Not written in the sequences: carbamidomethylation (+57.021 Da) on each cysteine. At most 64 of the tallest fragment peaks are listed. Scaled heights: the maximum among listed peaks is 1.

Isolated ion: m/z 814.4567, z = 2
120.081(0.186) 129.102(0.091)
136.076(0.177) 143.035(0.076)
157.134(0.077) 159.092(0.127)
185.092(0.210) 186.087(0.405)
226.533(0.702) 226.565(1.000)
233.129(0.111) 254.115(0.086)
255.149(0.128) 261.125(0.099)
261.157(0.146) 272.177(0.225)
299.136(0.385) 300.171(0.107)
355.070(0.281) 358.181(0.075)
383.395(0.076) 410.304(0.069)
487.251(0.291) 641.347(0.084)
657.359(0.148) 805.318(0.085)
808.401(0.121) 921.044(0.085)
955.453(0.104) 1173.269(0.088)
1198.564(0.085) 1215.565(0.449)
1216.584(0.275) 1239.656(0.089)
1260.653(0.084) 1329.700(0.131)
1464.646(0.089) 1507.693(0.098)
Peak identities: 129.102 is y(1)-H2O, 159.092 is imm W, 261.157 is y(2), 272.177 is a(2), 300.171 is b(2), 487.251 is y(4), 657.359 is y(6)
Likeliest peptide: WLTALTTALGLPENK 0.90
Mods: none | Formula: C75H122N18O22 | Precursor error: +0.5 ppm | Bonds covered: 4 of 14 | Source protein: Pyridoxamine 5'-phosphate oxidase Alr4036 family FMN-binding domain-containing protein (FOMPIDRAFT_1042770, S8E380) | Residues: 7-21

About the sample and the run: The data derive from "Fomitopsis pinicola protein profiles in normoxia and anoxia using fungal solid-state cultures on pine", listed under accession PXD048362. Organism: Fomitopsis pinicola. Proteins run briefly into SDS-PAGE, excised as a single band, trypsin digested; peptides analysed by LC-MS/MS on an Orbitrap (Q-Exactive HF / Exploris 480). The enzyme used for digestion was trypsin. The instrument in this experiment was Orbitrap Exploris 480.